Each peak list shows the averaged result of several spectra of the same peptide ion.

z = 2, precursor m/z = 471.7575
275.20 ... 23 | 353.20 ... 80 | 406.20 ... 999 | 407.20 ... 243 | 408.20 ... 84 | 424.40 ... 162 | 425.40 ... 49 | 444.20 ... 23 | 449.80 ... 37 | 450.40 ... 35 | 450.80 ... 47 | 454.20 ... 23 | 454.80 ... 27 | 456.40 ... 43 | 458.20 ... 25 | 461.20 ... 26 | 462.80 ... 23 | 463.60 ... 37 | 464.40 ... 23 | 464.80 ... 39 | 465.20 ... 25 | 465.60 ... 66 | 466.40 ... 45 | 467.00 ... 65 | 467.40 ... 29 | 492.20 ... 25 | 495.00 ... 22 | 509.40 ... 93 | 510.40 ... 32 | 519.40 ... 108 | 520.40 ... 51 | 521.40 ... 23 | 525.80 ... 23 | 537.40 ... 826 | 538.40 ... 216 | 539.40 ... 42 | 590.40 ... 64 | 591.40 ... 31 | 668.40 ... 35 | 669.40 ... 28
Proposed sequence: Q[-17.0265]LQAIMQK
How sure: probable
Formula: C41H71N11O12S
Monoisotopic mass: 941.5004 Da
Matched intensity: 75%
Order not fixed by the main ion series: Q1-Q3, Q7-K8
Fragment matches: 275.20: y2, 406.20: y3, 519.40: y4, 590.40: y5, 353.20: b3, 424.40: b4, 537.40: b5, 668.40: b6, 509.40: a5, 407.20: y3 M+1, 425.40: b4 M+1, 538.40: b5 M+1, 591.40: y5 M+1

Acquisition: Organism(s): Danio rerio. The peptide ions were fragmented by CID. The fragment scans are low resolution (about ±0.5 m/z).